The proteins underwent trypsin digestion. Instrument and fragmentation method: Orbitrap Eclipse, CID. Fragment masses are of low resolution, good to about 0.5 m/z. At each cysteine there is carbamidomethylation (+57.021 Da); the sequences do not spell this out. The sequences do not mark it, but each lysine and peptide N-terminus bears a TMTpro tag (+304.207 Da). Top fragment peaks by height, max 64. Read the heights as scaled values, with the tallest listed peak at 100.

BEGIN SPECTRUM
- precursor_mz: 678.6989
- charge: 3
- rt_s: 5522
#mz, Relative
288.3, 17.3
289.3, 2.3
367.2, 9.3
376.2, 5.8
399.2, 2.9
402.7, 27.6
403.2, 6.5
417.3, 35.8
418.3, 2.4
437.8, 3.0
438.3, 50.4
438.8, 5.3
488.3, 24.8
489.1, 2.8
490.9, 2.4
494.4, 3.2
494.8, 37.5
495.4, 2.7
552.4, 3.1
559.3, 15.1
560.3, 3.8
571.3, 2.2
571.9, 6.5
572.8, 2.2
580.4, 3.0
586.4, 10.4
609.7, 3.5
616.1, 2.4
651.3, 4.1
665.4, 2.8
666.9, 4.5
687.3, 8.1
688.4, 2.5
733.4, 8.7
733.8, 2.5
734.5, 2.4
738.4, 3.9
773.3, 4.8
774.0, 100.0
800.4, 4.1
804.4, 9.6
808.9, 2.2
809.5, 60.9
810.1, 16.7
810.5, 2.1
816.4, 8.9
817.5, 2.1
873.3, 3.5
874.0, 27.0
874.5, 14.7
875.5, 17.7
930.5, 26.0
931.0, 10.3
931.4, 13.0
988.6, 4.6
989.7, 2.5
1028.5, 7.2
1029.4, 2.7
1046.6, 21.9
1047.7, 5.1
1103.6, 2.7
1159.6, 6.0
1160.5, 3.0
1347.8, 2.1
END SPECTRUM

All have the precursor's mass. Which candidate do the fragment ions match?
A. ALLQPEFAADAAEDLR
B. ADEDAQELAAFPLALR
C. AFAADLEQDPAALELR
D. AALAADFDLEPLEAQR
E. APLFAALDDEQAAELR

Answer: E

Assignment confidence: very high, 99%
Interpreted peaks:
- 288.3: y2
- 417.3: y3
- 488.3: y4
- 559.3: y5
- 687.3: y6
- 816.4: y7
- 1046.6: y9
- 1159.6: y10
- 580.4: y10(2+)
- 651.3: y12(2+)
- 376.2: b1
- 586.4: b3
- 733.4: b4
- 367.2: b4(2+)
- 804.4: b5
- 402.7: b5(2+)
- 875.5: b6
- 438.3: b6(2+)
- 988.6: b7
- 494.8: b7(2+)
- 1103.6: b8
- 552.4: b8(2+)
- 609.7: b9(2+)
- 1347.8: b10
- 738.4: b11(2+)
- 774.0: b12(2+)
- 809.5: b13(2+)
- 874.0: b14(2+)
- 930.5: b15(2+)
- 399.2: y3-H2O
- 665.4: b10-H2O(2+)
- 800.4: b13-H2O(2+)
- 418.3: y3 isotope
- 489.1: y4 isotope
- 560.3: y5 isotope
- 688.4: y6 isotope
- 817.5: y7 isotope
- 989.7: b7 isotope
- 1047.7: y9 isotope
- 1160.5: y10 isotope